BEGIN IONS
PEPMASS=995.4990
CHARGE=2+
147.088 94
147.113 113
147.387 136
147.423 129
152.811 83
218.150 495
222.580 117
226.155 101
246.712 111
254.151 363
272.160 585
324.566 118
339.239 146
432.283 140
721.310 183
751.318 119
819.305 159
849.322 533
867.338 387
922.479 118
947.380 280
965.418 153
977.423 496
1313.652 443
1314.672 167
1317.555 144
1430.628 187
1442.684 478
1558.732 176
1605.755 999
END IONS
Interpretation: IGTIYEGTSNMQLQTIAK with a sodium ion in place of a proton (+21.982 Da) (unlocalised), about even, 40% or something else, about even, 60%
Observed mass: 1988.983 Da
Fragment ions: {"1605.755": "y_14", "272.160": "b_3", "218.150": "y_2", "1442.684": "y_13", "254.151": "b_3-H2O", "1558.732": "b_14", "1317.555": "b_12", "432.283": "y_4", "147.113": "y_1"}

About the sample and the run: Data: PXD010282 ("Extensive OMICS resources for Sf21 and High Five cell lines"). The study covers Spodoptera frugiperda and Trichoplusia ni. Sample details: strain: High Five; material: cells; extract: tryptic peptides, high pH reversed-phase prefractionated; method: MaxQuant Andromeda peak list, HCD FTMS. Protein cleavage by trypsin. Charge deconvolution was applied to those fragments whose charge was readable.